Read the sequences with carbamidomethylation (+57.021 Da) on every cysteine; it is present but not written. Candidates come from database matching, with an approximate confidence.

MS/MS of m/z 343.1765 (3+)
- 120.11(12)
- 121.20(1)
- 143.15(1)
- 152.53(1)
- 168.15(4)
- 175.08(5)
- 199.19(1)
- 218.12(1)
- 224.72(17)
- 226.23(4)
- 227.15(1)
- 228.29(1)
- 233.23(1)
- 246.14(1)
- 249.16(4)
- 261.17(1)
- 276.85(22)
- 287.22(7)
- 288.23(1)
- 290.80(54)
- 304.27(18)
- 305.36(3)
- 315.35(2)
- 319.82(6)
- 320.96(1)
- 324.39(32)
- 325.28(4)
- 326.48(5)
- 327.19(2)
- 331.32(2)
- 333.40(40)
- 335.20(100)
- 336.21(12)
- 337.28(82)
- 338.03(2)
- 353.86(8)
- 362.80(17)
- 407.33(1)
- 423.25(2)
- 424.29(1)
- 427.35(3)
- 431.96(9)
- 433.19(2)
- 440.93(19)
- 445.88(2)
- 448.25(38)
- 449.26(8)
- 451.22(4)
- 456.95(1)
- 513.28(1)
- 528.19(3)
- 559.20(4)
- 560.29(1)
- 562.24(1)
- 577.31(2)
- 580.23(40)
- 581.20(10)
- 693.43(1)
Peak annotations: 175.08 y1 | 335.20 y2 | 168.15 y2^2+ | 448.25 y3 | 224.72 y3^2+ | 362.80 y5^2+ | 440.93 y6^2+ | 304.27 b2 | 451.22 b3 | 226.23 b3^2+ | 580.23 b4 | 290.80 b4^2+ | 427.35 b6^2+ | 559.20 y4-H2O | 353.86 y5-H2O^2+ | 431.96 y6-H2O^2+ | 287.22 b2-NH3 | 423.25 a3 | 337.28 prec-H2O^3+ | 120.11 F immonium | 449.26 y3 isotope | 560.29 y4-H2O isotope | 581.20 b4 isotope
Leading candidate: FRFEICR (prob. 0.99)
Modifications: only the fixed ones | Mass error: +0.7 ppm | Matched intensity: 74% | Backbone bonds with an ion: 6 of 6 | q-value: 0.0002 | Precursor neutral mass: 1026.508 Da

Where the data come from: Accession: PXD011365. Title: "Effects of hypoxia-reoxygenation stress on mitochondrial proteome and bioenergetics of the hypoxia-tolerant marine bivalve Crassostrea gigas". The origin of the sample is Magallana gigas. Sample details: material: gill mitochondria; extract: phosphoprotein-enriched mitochondrial proteins. Proteins were digested with trypsin. Expect fragment mass errors of up to 0.5 m/z.